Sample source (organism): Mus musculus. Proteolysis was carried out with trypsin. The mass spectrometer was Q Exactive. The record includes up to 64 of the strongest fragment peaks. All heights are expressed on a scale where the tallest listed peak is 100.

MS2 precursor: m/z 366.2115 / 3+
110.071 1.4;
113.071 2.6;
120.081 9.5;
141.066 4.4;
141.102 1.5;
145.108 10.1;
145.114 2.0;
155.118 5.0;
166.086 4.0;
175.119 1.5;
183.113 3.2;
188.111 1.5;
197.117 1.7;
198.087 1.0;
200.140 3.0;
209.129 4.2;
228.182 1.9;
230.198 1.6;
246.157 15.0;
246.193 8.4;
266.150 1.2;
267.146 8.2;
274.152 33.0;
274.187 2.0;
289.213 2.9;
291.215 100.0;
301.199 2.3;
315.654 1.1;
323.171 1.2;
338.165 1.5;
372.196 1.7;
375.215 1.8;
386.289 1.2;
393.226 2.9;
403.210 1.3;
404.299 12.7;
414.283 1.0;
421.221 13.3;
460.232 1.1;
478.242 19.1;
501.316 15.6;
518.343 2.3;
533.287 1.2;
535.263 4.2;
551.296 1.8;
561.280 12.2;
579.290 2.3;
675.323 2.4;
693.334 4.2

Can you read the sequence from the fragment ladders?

The neutral mass of the precursor (m/z 366.2115, 3+) is 1095.613 Da.

Reading from the C-terminal end, the y series starts at water plus a proton (19.018):
y1 291.215: +272.197 = K(+144.10)
y2 404.299: +113.084 = L/I
y3 518.343: +114.044 = N
Delta mass, final y ion to intact peptide (MH+): 578.28 = an open gap

The b series is read from the N-terminus and starts from a proton (1.007):
b1 274.152: +273.145 = E with the terminal +144.10
b2 421.221: +147.069 = F
b3 478.242: +57.021 = G
b4 579.290: +101.048 = T
b5 693.334: +114.044 = N
Remainder from the last b ion to MH+ minus water: 385.28 = a mass that would fit K(+144.10) + L/I

Answer: the peptide is [iTRAQ4plex]-EFGTNIK[iTRAQ4plex], with calculated mass 1095.617 Da. Note that the steps do not separate L from I.

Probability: 99%
Explained peaks: y1 (291.215); y2 (404.299); y3 (518.343); b1 (274.152); b2 (421.221); b3 (478.242); b4 (579.290); b5 (693.334); y1-NH3 (274.187); y2-H2O (386.289); y3-NH3 (501.316); b2-H2O (403.210); b3-H2O (460.232); b4-H2O (561.280); b5-H2O (675.323); a1 (246.157); a2 (393.226); a4 (551.296); immonium F (120.081); whole tag (145.108)